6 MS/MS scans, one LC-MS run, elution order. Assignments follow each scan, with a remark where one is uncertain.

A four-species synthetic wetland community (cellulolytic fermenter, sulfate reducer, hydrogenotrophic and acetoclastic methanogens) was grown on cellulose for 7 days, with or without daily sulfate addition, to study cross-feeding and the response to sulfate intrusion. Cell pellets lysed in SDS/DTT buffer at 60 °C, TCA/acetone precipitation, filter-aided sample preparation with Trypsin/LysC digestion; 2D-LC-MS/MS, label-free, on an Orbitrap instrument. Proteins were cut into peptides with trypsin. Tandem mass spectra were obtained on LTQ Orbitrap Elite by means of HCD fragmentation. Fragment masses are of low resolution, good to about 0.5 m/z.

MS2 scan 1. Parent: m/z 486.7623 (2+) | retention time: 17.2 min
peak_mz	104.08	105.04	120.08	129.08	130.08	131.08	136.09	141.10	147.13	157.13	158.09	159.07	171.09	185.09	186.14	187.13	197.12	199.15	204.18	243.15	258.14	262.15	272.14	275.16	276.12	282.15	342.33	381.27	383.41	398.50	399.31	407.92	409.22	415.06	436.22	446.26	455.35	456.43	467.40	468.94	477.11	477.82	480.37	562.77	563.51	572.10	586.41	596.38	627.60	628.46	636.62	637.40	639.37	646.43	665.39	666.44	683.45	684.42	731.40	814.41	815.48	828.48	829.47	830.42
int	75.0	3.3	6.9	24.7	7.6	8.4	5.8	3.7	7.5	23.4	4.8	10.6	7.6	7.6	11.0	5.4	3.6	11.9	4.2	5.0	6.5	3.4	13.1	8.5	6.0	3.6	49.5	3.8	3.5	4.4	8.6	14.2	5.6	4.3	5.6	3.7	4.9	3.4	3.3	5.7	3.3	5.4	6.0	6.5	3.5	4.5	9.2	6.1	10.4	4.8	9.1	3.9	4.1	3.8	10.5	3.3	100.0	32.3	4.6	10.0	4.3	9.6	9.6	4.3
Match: ASMPTPIAGK, 99%
Assigned peaks:
| m/z | ion |
|---|---|
| 104.08 | immonium M |
| 129.08 | y1-H2O |
| 131.08 | a2 |
| 141.10 | b2-H2O |
| 147.13 | y1 |
| 159.07 | b2 |
| 186.14 | y2-H2O |
| 204.18 | y2 |
| 243.15 | y5^2 |
| 258.14 | y3-NH3 |
| 262.15 | a3 |
| 272.14 | b3-H2O |
| 275.16 | y3 |
| 342.33 | y7^2 |
| 407.92 | y8^2 |
| 586.41 | y6 |
| 665.39 | y7-H2O |
| 683.45 | y7 |
| 684.42 | y7 13C |
| 814.41 | y8 |
| 815.48 | y8 13C |

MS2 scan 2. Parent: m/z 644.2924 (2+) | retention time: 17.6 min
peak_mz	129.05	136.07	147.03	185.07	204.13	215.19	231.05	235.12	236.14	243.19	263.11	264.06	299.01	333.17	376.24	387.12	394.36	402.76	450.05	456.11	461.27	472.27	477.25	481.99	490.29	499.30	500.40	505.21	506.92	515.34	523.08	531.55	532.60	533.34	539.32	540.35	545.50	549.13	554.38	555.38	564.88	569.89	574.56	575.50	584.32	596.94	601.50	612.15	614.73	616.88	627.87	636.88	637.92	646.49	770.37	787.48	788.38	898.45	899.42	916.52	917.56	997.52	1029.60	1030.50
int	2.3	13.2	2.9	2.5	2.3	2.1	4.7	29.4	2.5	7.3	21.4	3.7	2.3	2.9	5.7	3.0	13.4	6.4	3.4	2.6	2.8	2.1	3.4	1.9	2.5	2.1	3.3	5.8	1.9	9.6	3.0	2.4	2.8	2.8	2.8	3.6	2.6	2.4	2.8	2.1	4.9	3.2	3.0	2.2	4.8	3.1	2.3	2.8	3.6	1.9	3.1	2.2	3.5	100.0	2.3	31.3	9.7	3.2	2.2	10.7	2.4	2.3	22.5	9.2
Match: unassigned

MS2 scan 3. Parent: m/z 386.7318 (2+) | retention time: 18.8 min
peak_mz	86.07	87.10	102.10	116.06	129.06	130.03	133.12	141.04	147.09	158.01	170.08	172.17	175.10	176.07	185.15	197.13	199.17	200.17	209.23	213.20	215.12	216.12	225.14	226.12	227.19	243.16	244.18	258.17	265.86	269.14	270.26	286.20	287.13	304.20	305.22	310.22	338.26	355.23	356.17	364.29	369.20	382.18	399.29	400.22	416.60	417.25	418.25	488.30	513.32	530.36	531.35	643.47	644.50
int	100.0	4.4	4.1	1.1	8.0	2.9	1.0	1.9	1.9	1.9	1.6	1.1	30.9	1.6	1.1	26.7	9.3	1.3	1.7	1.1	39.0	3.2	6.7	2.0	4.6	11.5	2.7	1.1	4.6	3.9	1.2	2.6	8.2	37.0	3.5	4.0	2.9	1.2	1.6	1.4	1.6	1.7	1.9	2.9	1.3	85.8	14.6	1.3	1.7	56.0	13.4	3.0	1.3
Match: EINGVIK, 60%
Assigned peaks:
| m/z | ion |
|---|---|
| 86.07 | immonium L/I |
| 102.10 | a1 |
| 129.06 | y1-H2O |
| 215.12 | a2 |
| 225.14 | b2-H2O |
| 243.16 | b2 |
| 265.86 | y5^2 |
| 530.36 | y5 |
| 531.35 | y5 13C |
| 643.47 | y6 |
| 644.50 | y6 13C |

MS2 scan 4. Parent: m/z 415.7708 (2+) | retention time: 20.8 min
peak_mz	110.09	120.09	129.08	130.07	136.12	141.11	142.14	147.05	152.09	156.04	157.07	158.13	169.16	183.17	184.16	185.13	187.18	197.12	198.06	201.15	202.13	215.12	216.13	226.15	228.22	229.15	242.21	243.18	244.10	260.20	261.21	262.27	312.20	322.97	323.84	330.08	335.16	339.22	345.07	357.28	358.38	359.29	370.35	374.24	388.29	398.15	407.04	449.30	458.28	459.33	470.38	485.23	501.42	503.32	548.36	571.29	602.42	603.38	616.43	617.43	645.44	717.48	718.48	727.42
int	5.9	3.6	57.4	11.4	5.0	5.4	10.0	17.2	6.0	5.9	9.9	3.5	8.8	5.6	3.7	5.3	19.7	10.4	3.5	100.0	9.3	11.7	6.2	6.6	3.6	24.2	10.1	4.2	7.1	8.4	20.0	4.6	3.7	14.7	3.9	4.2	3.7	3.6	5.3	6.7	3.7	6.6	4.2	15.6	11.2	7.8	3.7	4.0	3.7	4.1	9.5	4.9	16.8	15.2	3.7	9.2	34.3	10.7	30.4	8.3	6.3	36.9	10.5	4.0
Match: DLTIKLK, 95%
Assigned peaks:
| m/z | ion |
|---|---|
| 129.08 | y1-H2O |
| 147.05 | y1 |
| 201.15 | a2 |
| 229.15 | b2 |
| 242.21 | y2-H2O |
| 260.20 | y2 |
| 312.20 | b3-H2O |
| 330.08 | b3 |
| 370.35 | y3-H2O |
| 388.29 | y3 |
| 501.42 | y4 |
| 571.29 | b5 |
| 602.42 | y5 |
| 603.38 | y5 13C |

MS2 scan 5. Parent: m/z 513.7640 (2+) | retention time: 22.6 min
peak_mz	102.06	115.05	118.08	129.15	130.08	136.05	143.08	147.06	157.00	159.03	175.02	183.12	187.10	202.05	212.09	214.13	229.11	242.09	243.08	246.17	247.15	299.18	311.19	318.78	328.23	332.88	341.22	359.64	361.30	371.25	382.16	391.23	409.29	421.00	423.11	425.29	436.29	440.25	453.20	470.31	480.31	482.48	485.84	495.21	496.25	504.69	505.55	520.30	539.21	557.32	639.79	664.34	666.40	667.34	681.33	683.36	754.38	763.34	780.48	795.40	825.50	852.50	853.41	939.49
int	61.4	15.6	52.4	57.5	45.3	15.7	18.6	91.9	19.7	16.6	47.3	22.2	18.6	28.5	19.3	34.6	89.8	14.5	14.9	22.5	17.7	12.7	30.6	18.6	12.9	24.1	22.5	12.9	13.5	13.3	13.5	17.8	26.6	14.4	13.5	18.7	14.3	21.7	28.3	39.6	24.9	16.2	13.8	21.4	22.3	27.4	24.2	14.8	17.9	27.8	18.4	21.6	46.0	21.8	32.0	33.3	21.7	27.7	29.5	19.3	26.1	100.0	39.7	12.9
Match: no confident match

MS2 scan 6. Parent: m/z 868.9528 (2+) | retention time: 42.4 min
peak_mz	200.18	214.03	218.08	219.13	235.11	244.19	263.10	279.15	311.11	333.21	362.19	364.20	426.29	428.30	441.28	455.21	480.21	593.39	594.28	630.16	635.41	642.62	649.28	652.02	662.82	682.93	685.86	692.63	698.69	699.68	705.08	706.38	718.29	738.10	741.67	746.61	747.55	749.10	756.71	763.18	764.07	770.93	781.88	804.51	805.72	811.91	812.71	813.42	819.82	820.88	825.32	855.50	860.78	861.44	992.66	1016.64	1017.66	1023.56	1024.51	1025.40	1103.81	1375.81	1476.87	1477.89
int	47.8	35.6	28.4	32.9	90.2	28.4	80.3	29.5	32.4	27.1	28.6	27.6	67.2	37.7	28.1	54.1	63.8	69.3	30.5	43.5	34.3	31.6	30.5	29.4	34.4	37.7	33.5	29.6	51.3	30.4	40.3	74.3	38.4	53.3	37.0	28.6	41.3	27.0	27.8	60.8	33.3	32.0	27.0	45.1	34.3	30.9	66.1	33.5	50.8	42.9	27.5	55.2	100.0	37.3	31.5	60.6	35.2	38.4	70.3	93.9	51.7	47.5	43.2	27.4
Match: unidentified